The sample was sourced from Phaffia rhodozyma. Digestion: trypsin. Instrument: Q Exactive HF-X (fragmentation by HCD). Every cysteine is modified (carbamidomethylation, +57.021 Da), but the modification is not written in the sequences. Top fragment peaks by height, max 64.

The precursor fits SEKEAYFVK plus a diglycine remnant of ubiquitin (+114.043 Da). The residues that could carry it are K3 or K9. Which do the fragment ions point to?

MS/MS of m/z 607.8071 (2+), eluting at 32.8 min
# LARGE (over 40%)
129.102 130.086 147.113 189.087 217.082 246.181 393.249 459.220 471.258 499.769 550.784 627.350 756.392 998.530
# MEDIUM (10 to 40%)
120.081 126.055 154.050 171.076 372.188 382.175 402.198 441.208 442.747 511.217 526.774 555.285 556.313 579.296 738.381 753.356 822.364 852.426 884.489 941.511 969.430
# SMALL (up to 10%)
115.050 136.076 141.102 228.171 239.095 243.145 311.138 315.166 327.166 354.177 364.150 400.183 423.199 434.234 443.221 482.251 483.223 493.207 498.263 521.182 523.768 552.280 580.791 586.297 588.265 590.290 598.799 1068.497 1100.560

The site is K3, and the peptide is written SEK[+114.0429]EAYFVK. For y1 at 147.113, y5 at 627.350 and y6 at 756.392, K3 gives a match and placement on K9 gives none.

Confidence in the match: 99%
Peak labels:
  120.081 imm. F
  129.102 y1-H2O
  130.086 y1-NH3
  136.076 imm. Y
  147.113 y1
  189.087 a2
  217.082 b2
  228.171 y2-H2O
  246.181 y2
  311.138 int YF
  354.177 int EK[+114.0429]-H2O
  364.150 int EAY
  372.188 int EK[+114.0429]
  382.175 int AYF
  393.249 y3
  441.208 b3-H2O
  459.220 b3
  499.769 y7 2+
  511.217 int EAYF
  555.285 y8-H2O 2+
  556.313 y4
  588.265 b4
  598.799 precursor-H2O 2+
  627.350 y5
  738.381 y6-H2O
  756.392 y6
  822.364 b6
  969.430 b7
  998.530 y7
  1068.497 b8